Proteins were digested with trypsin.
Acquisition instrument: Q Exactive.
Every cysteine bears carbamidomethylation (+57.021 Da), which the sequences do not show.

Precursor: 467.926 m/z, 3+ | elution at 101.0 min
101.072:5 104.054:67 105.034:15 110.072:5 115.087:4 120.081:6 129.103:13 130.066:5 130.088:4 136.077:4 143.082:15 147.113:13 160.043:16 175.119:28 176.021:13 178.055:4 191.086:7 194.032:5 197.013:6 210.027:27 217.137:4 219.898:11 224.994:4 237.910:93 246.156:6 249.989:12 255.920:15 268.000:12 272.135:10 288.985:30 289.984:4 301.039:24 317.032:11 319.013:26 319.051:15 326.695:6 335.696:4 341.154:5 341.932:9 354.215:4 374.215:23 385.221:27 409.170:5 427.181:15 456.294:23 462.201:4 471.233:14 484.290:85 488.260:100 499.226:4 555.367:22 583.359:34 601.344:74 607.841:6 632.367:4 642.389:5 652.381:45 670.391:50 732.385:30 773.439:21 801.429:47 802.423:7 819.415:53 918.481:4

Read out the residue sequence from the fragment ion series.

In neutral form, the 3+ precursor at m/z 467.926 has a mass of 1400.756 Da.

y series (read from the C-terminus; start 19.018, water plus a proton):
y1 175.119: +156.101 = R
y2 246.156: +71.037 = A
y3 374.215: +128.059 = Q
y4 488.260: +114.045 = N
y5 601.344: +113.084 = L/I
y6 732.385: +131.041 = M
y7 819.415: +87.030 = S
y8 918.481: +99.066 = V
Last y -> MH+ (whole peptide): 483.28 = an unassigned stretch

The b-ion series, read from the N-terminus, with a start of 1.007 (one proton):
b2 272.135: +271.128 = maybe D + R; order not shown
b3 385.221: +113.086 = L/I
b4 484.290: +99.069 = V
b5 583.359: +99.069 = V
b6 670.391: +87.032 = S
b7 801.429: +131.038 = M

These singly charged ions give only part of the sequence: {271.128}LVVSMLNQAR. L = Leu or Ile.

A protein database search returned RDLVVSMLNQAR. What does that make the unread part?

Gap 271.128 -> RD (271.128)
Its calculated mass is 1400.756 Da, and the precursor gives 1400.756.

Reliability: secure, 99%
Identified fragments: 101.072 imm(Q), 104.054 imm(M), 175.119 y1, 246.156 y2, 272.135 b2, 326.695 b6-H2O++, 335.696 b6++, 374.215 y3, 385.221 b3, 456.294 a4, 471.233 y4-NH3, 484.290 b4, 488.260 y4, 555.367 a5, 583.359 b5, 601.344 y5, 652.381 b6-H2O, 670.391 b6, 732.385 y6, 773.439 a7, 801.429 b7, 819.415 y7, 918.481 y8